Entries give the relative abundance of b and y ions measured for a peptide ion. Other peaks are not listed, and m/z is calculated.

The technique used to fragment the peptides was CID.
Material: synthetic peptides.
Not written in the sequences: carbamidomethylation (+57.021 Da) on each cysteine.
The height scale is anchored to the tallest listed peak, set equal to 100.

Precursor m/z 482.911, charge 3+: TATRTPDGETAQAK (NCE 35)
173.092|8% b2
218.150|1% y2
259.650|2% y5^2+
346.208|2% y3
372.188|2% b7^2+
417.246|7% y4
458.722|4% y9^2+
465.220|12% b9^2+
515.744|1% b10^2+
518.293|11% y5
531.289|1% b5
587.297|4% y11^2+
637.820|100% y12^2+
647.336|1% y6
650.810|2% b13^2+
673.339|6% y13^2+
704.357|4% y7

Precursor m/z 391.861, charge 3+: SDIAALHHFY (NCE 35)
182.081|3% y1
203.066|19% b2
233.608|8% y3^2+
302.137|1% y4^2+
316.150|2% b3
329.150|3% y2
358.679|1% y5^2+
394.198|1% y6^2+
423.217|2% b8^2+
429.716|32% y7^2+
466.208|2% y3
486.259|100% y8^2+
496.751|3% b9^2+
543.772|13% y9^2+
603.267|1% y4
787.389|1% y6

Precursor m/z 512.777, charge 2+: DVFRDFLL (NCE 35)
215.103|11% b2
245.186|14% y2
362.171|2% b3
390.687|3% b6^2+
392.254|2% y3
405.729|2% y6^2+
447.229|83% b7^2+
518.272|3% b4
633.299|2% b5
663.382|5% y5
780.367|30% b6
810.451|40% y6
893.452|100% b7

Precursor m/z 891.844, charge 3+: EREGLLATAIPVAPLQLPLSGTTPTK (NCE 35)
345.213|8% y3
346.185|2% y7^2+
385.214|1% b7^2+
402.727|2% y8^2+
415.194|2% b3
435.738|2% b8^2+
446.261|5% y4
451.253|2% y9^2+
471.256|6% b9^2+
472.215|1% b4
507.795|3% y10^2+
527.798|4% b10^2+
547.309|2% y5
571.824|3% y11^2+
576.325|5% b11^2+
585.299|3% b5
604.330|14% y6
625.859|4% b12^2+
628.366|2% y12^2+
661.377|16% b13^2+
676.893|63% y13^2+
691.362|16% y7
698.383|6% b6
709.904|8% b14^2+
712.411|22% y14^2+
761.946|9% y15^2+
766.446|8% b15^2+
769.420|9% b7
804.446|8% y8
810.472|100% y16^2+
830.475|35% b16^2+
867.014|12% y17^2+
870.468|26% b8
901.499|48% y9
902.533|28% y18^2+
935.543|12% b18^2+
941.505|22% b9
953.056|12% y19^2+
988.575|4% y20^2+
992.086|10% b19^2+
1014.583|26% y10
1035.602|11% b20^2+
1054.589|61% b10
1064.112|9% b21^2+
1101.659|6% y22^2+
1114.636|22% b22^2+
1130.170|7% y23^2+
1142.642|14% y11
1151.642|11% b11
1165.160|9% b23^2+
1194.691|4% y24^2+
1213.686|4% b24^2+
1250.710|9% b12
1255.726|5% y12
1272.742|2% y25^2+
1321.747|29% b13
1352.778|34% y13
1423.816|6% y14
1522.884|2% y15
1619.937|13% y16

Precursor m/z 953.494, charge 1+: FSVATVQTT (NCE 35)
334.176|4% b3
349.172|4% y3
405.213|9% b4
448.240|13% y4
506.261|13% b5
549.288|22% y5
605.329|85% b6
620.325|22% y6
719.393|22% y7
733.388|73% b7
806.425|7% y8
834.436|100% b8